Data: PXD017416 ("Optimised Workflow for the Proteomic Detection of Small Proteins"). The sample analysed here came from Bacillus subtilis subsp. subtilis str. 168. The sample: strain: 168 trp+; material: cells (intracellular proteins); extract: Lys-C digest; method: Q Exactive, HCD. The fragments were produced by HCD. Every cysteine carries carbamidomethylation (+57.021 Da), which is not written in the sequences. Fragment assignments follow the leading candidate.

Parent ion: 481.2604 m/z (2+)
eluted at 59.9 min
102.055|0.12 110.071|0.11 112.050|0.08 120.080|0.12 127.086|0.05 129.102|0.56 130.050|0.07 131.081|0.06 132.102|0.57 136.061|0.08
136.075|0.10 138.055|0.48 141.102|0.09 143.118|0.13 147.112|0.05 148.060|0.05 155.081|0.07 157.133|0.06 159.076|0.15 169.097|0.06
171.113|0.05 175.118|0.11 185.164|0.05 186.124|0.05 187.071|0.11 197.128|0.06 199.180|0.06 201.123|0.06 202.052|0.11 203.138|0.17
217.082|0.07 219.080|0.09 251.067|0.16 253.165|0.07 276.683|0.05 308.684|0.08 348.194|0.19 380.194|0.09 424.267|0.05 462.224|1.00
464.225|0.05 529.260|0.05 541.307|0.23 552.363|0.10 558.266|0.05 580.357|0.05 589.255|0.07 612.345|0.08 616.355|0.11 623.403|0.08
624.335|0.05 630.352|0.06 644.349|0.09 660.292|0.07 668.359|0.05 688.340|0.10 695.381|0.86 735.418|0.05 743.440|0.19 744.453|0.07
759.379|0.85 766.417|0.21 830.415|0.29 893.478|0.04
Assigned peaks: 132.10 y1; 203.14 y2; 630.35 y6; 743.44 y7; 219.08 b2; 644.35 b6; 759.38 b7; 380.19 b7²⁺; 830.42 b8; 612.35 y6-H2O; 155.08 b2-CH4SO; 424.27 b4-CH4SO; 580.36 b6-CH4SO; 695.38 b7-CH4SO; 766.42 b8-CH4SO; 616.36 a6
Suggested sequence: AM(+15.99)LRGVDAL
Certainty: near certain, 99%
Also possible: n/a
Modified residues: oxidation on M2
Share of listed intensity explained: 40%
Bond coverage: 5 of 8
Protein match: Chaperonin GroEL (groEL, P28598)
Position in protein: 14-22
Species: Bacillus subtilis
Observed mass: 960.506 Da
Cleavage: one end was not made by the enzyme
Residues the ladder does not order: A1-M2, R4-V6